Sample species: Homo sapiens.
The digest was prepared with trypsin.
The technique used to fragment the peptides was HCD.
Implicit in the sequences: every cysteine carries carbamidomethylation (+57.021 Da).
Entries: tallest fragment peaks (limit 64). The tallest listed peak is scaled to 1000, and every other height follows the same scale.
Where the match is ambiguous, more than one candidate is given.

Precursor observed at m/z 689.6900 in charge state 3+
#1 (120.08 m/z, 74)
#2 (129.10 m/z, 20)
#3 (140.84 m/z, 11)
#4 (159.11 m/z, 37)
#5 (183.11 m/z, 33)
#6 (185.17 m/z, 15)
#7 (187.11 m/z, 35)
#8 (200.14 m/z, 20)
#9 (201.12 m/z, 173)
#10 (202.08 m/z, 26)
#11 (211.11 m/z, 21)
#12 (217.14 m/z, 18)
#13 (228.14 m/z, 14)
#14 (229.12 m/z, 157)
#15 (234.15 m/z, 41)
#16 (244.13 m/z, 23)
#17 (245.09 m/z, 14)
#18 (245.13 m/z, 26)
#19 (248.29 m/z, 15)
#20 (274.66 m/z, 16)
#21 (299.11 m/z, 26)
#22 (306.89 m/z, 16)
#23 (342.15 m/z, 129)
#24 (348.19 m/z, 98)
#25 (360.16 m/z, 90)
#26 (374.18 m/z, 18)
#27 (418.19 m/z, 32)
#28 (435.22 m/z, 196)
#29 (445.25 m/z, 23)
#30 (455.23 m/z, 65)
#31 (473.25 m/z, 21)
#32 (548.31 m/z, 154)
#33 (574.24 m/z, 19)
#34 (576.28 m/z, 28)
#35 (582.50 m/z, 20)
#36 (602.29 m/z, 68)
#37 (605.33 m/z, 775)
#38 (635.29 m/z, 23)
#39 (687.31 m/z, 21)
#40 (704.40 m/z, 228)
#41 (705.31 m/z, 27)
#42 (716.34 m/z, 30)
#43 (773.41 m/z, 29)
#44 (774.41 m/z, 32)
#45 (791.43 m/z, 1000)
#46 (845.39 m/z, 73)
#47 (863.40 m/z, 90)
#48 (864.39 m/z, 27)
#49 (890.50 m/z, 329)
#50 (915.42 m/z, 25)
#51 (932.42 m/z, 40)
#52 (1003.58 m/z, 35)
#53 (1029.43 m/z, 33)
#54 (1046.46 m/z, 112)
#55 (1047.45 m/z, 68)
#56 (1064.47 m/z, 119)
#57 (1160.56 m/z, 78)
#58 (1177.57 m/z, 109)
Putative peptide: EVMLENFSNLVSVGLSNSK (prob. 0.99)
Calculated mass: 2066.0354 Da; Precursor mass error: +6.2 ppm; Share of listed intensity explained: 92%; Protein match: Zinc finger protein 829 (ZNF829, Q3KNS6); Position in protein: 62-80; Species: Homo sapiens; Measured neutral mass: 2066.048 Da
Fragment annotation: 791.43 -> y8+; 605.33 -> y6+; 890.50 -> y9+; 704.40 -> y7+; 435.22 -> y4+; 201.12 -> a2+; 229.12 -> b2+; 548.31 -> y5+; 342.15 -> b3-H2O+; 1064.47 -> b9+; 1046.46 -> b9-H2O+; 1177.57 -> b10+; 348.19 -> y3+; 360.16 -> b3+; 863.40 -> b7+; 120.08 -> Imm-F; 845.39 -> b7-H2O+; 602.29 -> b5+; 1047.45 -> b9-NH3+; 455.23 -> b4-H2O+; 234.15 -> y2+; 932.42 -> b8-H2O+; 159.11 -> internal VS-CO; 1003.58 -> y10+; 187.11 -> internal VS; 774.41 -> y8-NH3+; 418.19 -> y4-NH3+; 716.34 -> b6+; 773.41 -> y8-H2O+; 202.08 -> internal SN; 245.13 -> internal ML; 244.13 -> internal SVG; 445.25 -> a4+; 211.11 -> b2-H2O+; 473.25 -> b4+; 129.10 -> y1-H2O+; 200.14 -> internal NL-CO; 374.18 -> internal MLE; 217.14 -> internal ML-CO; 274.66 -> y5++; 228.14 -> internal NL